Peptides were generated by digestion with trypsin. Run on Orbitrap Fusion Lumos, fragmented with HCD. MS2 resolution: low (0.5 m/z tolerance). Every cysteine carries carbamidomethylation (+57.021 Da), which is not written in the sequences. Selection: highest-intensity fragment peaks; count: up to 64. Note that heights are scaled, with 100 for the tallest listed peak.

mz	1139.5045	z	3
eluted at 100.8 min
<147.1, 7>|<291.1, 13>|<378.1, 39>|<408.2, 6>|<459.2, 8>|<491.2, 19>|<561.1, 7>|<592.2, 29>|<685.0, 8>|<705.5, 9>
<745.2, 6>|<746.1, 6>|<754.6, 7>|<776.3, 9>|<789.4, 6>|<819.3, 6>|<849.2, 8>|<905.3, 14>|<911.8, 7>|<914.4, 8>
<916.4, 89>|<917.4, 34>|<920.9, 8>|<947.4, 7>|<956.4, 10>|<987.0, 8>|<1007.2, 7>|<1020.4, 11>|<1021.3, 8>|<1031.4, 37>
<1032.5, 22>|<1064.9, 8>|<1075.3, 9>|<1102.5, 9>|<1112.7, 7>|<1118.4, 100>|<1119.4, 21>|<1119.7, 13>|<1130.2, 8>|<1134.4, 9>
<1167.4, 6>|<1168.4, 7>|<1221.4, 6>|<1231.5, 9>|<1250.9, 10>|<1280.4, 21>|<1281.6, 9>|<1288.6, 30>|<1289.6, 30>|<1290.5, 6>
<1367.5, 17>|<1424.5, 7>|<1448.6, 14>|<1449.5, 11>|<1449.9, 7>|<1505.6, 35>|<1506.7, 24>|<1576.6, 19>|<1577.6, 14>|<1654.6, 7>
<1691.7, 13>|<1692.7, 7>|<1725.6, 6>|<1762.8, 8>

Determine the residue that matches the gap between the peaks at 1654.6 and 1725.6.
The interval measures 71.0 and matches alanine (A), residue mass 71.0.

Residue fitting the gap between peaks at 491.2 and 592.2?
The match is threonine (T): gap 101.0, residue mass 101.0.

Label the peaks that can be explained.
ion	m/z
y1 +K	147.1
y3 +SG	291.1
y4 +S	378.1
y5 +L	491.2
y6 +T	592.2
y7 +L	705.5
y8 +N	819.3
y9 +P	916.4
y9++	459.2
y10 +D	1031.4
y11 +S	1118.4
y12 +L	1231.5
y13 +G	1288.6
y14 +C	1448.6
y15 +G	1505.6
y16 +A	1576.6
y17 +D	1691.7
y18 +A	1762.8
b7	776.3
b8 +E	905.3
b9 +D	1020.4
b10 +M(ox)	1167.4
b11 +L	1280.4
b12 +S	1367.5
b13 +G	1424.5
b15 +TE	1654.6
b16 +A	1725.6
b17++ +D	920.9
b18++ +A	956.4
b20++ +GC	1064.9
b24++	1250.9
b17-H2O++	911.8
b18-H2O++	947.4
y9 isotope	917.4
b9 isotope	1021.3
y10 isotope	1032.5
y11 isotope	1119.4
y13 isotope	1289.6
y16 isotope	1577.6
y17 isotope	1692.7

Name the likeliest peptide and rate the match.
STSENKEEDM(ox)LSGTEADAGCGLSDPNLTLSSGK
Estimated confidence: secure

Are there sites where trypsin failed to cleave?
Yes, 1: after K6.

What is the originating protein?
Leucine-rich repeat-containing protein 47 (Lrrc47, Q505F5), residues 508 to 540.

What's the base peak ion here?
m/z: 1118.4 | Ion: y11 | Description: the last 11 residues (SDPNLTLSSGK), charge 1+